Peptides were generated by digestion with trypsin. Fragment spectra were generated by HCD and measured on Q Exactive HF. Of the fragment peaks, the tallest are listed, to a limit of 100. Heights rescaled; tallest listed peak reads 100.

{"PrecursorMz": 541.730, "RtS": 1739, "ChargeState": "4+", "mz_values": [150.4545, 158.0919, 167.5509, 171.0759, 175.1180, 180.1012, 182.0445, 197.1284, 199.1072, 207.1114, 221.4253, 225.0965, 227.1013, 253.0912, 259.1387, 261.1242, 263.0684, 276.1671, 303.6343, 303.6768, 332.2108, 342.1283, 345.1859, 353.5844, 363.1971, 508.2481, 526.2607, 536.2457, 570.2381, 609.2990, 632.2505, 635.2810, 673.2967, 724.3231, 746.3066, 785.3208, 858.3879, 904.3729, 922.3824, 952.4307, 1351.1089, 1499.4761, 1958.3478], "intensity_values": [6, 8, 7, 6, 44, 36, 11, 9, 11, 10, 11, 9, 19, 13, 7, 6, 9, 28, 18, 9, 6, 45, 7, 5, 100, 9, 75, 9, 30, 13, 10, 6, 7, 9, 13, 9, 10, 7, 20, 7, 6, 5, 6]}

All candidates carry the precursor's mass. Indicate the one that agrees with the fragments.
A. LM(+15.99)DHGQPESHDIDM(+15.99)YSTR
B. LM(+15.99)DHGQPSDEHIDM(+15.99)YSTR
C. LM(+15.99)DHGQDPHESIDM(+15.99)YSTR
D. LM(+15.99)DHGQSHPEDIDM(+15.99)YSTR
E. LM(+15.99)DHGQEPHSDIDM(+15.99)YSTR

Select D (LM(+15.99)DHGQSHPEDIDM(+15.99)YSTR). Matching the b and y ions to the spectrum gives 9 for A, 9 for B, 9 for C, 11 for D and 9 for E.

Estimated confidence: firm
Identified fragments: 363.1971: y3, 526.2607: y4, 342.1283: int. PED, 175.1180: y1, 570.2381: b5, 276.1671: y2, 922.3824: b8, 227.1013: int. PE, 609.2990: y5-CH4SO, 253.0912: int. DH, 746.3066: b13 2+, 199.1072: int. PE-CO, 632.2505: b11 2+, 263.0684: int. M(+15.99)D, 225.0965: int. SH, 197.1284: b2-CH4SO, 785.3208: b7, 508.2481: y4-H2O, 724.3231: y6-CH4SO, 158.0919: y1-NH3, 952.4307: y8-CH4SO, 345.1859: y3-H2O, 259.1387: y2-NH3, 904.3729: b8-H2O, 673.2967: y5, 261.1242: b2